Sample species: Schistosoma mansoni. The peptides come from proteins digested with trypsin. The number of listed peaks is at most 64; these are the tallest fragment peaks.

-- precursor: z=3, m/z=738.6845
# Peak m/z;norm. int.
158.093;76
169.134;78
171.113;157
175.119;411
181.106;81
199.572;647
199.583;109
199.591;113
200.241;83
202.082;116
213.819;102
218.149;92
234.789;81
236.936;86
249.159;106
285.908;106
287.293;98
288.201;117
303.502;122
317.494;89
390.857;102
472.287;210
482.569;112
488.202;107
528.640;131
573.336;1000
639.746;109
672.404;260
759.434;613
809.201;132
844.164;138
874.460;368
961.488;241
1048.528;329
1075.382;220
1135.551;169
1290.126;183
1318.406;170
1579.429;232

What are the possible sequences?
GLGQTDHNQQSSSN[Deamidated]SVTPSIR
Match confidence: 0.99

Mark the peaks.
* 175.119 = y1
* 288.201 = y2
* 472.287 = y4
* 573.336 = y5
* 672.404 = y6
* 759.434 = y7
* 874.460 = y8
* 961.488 = y9
* 1048.528 = y10
* 1135.551 = y11
* 171.113 = b2
* 158.093 = y1-NH3

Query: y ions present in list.
y1, y2, y4, y5, y6, y7, y8, y9, y10 and y11.

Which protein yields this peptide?
Ig-like domain-containing protein (A0A5K4FAN4), residues 680 to 700.